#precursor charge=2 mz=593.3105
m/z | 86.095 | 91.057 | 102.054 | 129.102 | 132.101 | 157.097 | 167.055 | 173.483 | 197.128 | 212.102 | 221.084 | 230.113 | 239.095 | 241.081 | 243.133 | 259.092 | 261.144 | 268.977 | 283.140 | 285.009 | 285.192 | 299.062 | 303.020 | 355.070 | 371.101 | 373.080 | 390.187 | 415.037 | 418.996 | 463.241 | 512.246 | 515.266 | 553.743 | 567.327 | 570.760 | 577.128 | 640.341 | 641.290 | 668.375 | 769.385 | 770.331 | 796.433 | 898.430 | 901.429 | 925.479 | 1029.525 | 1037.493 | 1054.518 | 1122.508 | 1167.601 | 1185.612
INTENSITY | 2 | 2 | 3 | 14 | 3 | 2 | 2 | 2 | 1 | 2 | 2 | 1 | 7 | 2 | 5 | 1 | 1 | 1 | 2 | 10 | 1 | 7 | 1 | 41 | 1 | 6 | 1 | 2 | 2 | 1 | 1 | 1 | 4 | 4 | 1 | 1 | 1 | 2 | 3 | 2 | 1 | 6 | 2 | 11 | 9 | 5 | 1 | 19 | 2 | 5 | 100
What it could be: {"GVKPNATQEEL": "near certain"}
Mods: none
Monoisotopic mass: 1184.6037 Da
Explained intensity: 64%
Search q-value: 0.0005
Protein match: DnaJ homolog subfamily A member 1 (DNAJA1, P31689)
Precursor neutral mass: 1184.606 Da
Annotation: [(86.095, "imm L/I"), (102.054, "imm E"), (129.102, "a2"), (132.101, "y1"), (157.097, "b2"), (243.133, "y2-H2O"), (261.144, "y2"), (283.140, "int PNA"), (285.192, "b3"), (390.187, "y3"), (463.241, "b9 2+"), (512.246, "int PNATQ"), (515.266, "y9 2+"), (567.327, "b6"), (641.290, "int PNATQE"), (668.375, "b7"), (796.433, "b8"), (901.429, "y8"), (925.479, "b9"), (1029.525, "y9"), (1037.493, "b10-NH3"), (1054.518, "b10"), (1185.612, "parent")]

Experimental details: The analysed material came from Homo sapiens. Recorded for this sample: run type: fraction series; strain: SK-N-MC expressing HLA-A*02:01; material: cells; health: Ewing sarcoma; treatment: untreated; extract: HLA class I peptides (bb7.2 immunoprecipitation); fraction: 2. Note that the peptides were measured with no protease digestion. Tandem mass spectra were obtained on Orbitrap Fusion.